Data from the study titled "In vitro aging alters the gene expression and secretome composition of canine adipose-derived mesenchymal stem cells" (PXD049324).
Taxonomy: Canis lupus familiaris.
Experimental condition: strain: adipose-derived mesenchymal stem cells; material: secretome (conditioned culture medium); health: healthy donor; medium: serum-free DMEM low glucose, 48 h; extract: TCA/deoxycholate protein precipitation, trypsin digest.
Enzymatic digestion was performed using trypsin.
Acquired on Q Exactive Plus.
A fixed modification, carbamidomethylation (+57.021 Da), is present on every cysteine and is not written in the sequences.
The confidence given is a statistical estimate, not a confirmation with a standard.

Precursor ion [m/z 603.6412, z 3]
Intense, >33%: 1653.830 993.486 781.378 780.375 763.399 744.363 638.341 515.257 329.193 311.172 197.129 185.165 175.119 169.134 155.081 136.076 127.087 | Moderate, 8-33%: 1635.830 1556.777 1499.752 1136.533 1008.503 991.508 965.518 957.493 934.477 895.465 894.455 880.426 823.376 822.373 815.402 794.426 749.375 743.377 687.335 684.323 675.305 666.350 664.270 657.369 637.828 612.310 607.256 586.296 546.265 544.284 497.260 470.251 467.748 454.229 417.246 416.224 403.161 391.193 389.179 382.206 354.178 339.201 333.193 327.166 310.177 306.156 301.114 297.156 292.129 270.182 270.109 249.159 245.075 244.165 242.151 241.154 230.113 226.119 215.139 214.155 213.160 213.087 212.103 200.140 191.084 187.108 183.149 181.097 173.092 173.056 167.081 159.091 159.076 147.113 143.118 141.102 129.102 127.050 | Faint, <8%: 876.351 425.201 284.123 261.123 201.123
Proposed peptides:
* GDQYQLLGPAQPAHWK (0.90)
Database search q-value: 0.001 | Protein match: Plectin (PLEC, A0A8I3N0L9) | Position in protein: 904-919 | Protein's organism: Canis lupus | Neutral mass: 1807.902 Da | Stretches of unproven order: G1-D2, Y4-L7, P9-Q11, P12-A13
Peak identities: 147.113: y1; 333.193: y2; 470.251: y3; 638.341: y5; 467.748: y8^2; 991.508: y9; 173.056: b2; 301.114: b3; 129.102: y1-H2O; 749.375: y6-NH3; 544.284: y10-NH3^2; 136.076: immonium Y; 159.091: immonium W